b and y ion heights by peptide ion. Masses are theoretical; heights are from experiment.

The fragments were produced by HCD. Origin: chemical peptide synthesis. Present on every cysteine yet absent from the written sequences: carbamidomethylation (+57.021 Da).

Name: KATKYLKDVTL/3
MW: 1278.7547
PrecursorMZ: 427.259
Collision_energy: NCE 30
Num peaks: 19
132.102 100 y1
200.139 9 b2
233.150 26 y2
296.676 3 b5^2+
301.187 7 b3
417.266 5 b7^2+
429.282 11 b4
474.779 16 b8^2+
490.295 3 y8^2+
524.313 20 b9^2+
574.837 22 b10^2+
575.340 30 y5
576.337 8 y10^2+
592.345 4 b5
688.424 8 y6
705.429 8 b6
833.524 4 b7
851.487 3 y7
948.551 3 b8

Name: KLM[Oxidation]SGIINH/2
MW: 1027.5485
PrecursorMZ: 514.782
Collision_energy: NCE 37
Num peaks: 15
156.077 100 y1
242.186 6 b2
270.120 45 y2
383.204 14 y3
389.222 5 b3
476.254 2 b4
496.288 2 y4
533.275 4 b5
553.309 5 y5
640.341 9 y6
646.359 21 b6
759.443 7 b7
787.377 8 y7
873.486 8 b8
900.461 5 y8

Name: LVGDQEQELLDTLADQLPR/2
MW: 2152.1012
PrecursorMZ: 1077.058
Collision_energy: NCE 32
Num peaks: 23
175.119 11 y1
213.160 19 b2
270.181 4 b3
272.172 88 y2
385.208 12 b4
385.256 28 y3
513.314 54 y4
628.341 41 y5
642.309 15 b6
699.378 62 y6
770.368 12 b7
812.462 32 y7
899.411 24 b8
913.510 58 y8
1012.495 20 b9
1028.537 100 y9
1125.579 8 b10
1141.621 82 y10
1240.606 4 b11
1254.705 51 y11
1383.748 29 y12
1511.806 16 y13
1640.849 7 y14

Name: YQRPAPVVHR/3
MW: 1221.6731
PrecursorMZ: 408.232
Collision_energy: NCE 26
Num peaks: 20
156.593 5 y2^2+
175.119 30 y1
206.127 13 y3^2+
224.619 9 b3^2+
292.129 4 b2
304.187 42 y5^2+
308.664 29 b5^2+
312.178 45 y2
357.190 41 b6^2+
406.724 5 b7^2+
411.246 100 y3
448.230 14 b3
466.283 28 y8^2+
510.315 47 y4
530.312 55 y9^2+
545.283 5 b4
607.367 41 y5
616.320 98 b5
775.457 7 y7
812.441 24 b7